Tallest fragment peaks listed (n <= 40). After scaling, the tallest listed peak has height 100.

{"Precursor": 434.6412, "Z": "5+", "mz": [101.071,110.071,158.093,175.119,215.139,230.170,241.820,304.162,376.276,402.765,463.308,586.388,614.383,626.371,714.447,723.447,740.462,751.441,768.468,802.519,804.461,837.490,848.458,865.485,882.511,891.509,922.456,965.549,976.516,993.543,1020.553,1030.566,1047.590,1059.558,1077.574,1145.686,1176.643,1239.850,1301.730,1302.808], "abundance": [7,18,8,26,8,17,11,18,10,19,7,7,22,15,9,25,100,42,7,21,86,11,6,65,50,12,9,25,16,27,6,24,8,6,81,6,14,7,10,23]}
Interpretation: (+229.16)-RVEHNQVGEK(+229.16)TEER (secure, 99%)
Calculated monoisotopic mass: 2168.1704 Da; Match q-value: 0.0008; Precursor neutral mass: 2168.170 Da
Peak identities: 101.071 -> Q immonium | 110.071 -> H immonium | 158.093 -> y1-NH3 | 175.119 -> y1 | 230.170 -> tag ion | 304.162 -> y2 | 586.388 -> a3 | 614.383 -> b3 | 723.447 -> a4 | 751.441 -> b4 | 837.490 -> a5 | 848.458 -> b5-NH3 | 865.485 -> b5 | 891.509 -> y5 | 965.549 -> a6 | 976.516 -> b6-NH3 | 993.543 -> b6 | 1020.553 -> y6 | 1059.558 -> y7-H2O | 1077.574 -> y7 | 1176.643 -> y8

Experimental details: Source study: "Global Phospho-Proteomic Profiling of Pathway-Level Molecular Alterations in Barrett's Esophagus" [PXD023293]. The sample was obtained from Homo sapiens. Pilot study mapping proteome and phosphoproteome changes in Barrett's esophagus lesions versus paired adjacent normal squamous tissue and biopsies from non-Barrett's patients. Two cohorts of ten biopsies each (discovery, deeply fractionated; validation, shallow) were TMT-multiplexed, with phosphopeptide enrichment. Sample conditions: material: esophageal biopsy; multiplexed: Barrett's esophagus, paired adjacent normal and non-Barrett's control biopsies. Digestion of the proteins employed trypsin. Data acquired on Q Exactive HF-X. Where isotope peaks gave a fragment's charge, it was converted to its singly charged m/z.